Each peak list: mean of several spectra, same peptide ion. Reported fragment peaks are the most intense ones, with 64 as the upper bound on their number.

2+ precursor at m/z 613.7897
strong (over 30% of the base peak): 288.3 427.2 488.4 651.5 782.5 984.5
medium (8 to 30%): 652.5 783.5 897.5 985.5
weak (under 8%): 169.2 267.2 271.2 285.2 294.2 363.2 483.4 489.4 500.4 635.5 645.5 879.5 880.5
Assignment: EISDMYAELR (0.99)
Formula: C52H83N13O19S
Order not shown by the fragments: E1-I2, A7-E8, L9-R10
Fragment ions: 271.2 [y2-NH3]; 288.3 [y2]; 427.2 [b4-H2O]; 488.4 [y4]; 489.4 [y4 M+1]; 651.5 [y5]; 652.5 [y5 M+1]; 782.5 [y6]; 783.5 [y6 M+1]; 879.5 [y7-H2O]; 880.5 [y7-NH3]; 897.5 [y7]; 984.5 [y8]; 985.5 [y8 M+1]

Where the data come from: The sample was sourced from Zea mays. Note that fragmentation was by HCD. Fragment masses are of low resolution, good to about 0.5 m/z.